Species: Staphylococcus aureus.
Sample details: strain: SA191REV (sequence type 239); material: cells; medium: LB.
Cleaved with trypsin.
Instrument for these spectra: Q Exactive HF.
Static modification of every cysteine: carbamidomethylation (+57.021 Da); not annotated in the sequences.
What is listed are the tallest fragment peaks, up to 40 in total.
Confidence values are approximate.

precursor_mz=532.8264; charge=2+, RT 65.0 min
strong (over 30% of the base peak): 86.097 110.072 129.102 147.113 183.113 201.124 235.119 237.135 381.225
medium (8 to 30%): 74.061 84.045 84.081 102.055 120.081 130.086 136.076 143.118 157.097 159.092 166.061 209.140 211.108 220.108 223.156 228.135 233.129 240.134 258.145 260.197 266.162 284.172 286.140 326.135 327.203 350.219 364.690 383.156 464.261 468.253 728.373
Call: VHINVIEIK, very strong, 99%
Explained intensity: 45%
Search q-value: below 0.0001
Protein's organism: Staphylococcus aureus
Precursor neutral mass: 1063.638 Da
Peak labels: Imm-E-H2O (84.045), Imm-K-NH3 (84.081), Imm-L/I (86.097), Imm-E (102.055), Imm-H (110.072), y1-H2O+ (129.102), y1-NH3+ (130.086), y1+ (147.113), a2+ (209.140), b2+ (237.135), y2+ (260.197), internal INV (327.203), b3+ (350.219), b4+ (464.261)